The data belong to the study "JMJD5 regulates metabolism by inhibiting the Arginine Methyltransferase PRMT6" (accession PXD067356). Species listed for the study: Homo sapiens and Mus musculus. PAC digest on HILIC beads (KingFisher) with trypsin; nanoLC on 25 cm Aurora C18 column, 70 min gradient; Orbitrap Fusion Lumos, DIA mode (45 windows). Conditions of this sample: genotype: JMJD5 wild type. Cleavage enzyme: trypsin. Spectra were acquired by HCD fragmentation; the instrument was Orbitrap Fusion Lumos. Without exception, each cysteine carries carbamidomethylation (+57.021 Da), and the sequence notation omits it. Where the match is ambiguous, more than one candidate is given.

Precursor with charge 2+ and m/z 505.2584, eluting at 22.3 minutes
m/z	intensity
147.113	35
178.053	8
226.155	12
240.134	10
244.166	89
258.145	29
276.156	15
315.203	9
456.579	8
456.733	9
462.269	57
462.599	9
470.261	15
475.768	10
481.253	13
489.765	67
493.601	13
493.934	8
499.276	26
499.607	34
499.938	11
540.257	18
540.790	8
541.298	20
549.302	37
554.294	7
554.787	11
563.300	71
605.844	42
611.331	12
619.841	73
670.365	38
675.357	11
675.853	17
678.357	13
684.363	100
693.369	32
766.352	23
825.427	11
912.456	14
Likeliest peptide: PSFHAPEPK
Certainty: 99%
Modified residues: none; Chemical formula: C47H68N12O13; Matched intensity: 25%; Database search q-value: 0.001; Order not shown by the fragments: P6-E7
Ions assigned:
y1	147.11
y2	244.17
y4	470.26
y5	541.30
y6	678.36
y7	825.43
y8	912.46
y8^2	456.73
b5	540.26
b7	766.35
y2-H2O	226.16